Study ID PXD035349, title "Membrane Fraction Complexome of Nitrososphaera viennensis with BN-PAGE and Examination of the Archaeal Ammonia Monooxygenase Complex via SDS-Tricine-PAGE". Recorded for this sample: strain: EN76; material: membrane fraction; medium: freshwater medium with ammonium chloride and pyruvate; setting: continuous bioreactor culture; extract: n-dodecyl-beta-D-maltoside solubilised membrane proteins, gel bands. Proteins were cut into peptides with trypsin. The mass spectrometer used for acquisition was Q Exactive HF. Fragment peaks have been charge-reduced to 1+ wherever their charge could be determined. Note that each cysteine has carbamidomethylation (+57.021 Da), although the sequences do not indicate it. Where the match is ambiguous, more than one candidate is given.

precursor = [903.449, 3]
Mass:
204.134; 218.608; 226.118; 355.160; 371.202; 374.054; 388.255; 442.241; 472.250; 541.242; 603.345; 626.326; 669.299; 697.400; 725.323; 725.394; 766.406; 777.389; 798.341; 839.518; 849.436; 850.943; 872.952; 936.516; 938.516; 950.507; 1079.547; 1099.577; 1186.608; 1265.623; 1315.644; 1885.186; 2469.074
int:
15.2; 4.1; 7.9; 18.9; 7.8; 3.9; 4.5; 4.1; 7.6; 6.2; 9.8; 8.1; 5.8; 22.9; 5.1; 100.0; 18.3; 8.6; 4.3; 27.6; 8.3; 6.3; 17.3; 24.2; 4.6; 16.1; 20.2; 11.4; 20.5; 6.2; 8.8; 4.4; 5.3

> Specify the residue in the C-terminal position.
Lysine (K).

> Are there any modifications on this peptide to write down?
No modifications to list.

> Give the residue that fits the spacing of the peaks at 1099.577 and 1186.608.
Observed 87.031, residue mass 87.032, matched to serine (S).

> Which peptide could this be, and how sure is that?
* RVDTPGVPQEWQESYGLYSQALGK (99%)

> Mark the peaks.
204.134: y2
226.118: int PQ
355.160: int PQE
371.202: b3
388.255: y4
472.250: b4
541.242: int PQEW
603.345: y6
626.326: b6
669.299: int PQEWQ
697.400: a7
725.394: b7
766.406: y7
798.341: int PQEWQE
936.516: y9
950.507: b9
1079.547: b10
1099.577: y10
1186.608: y11
1265.623: b11
1315.644: y12

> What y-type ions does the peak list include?
y2, y4, y6, y7, y9, y10, y11 and y12.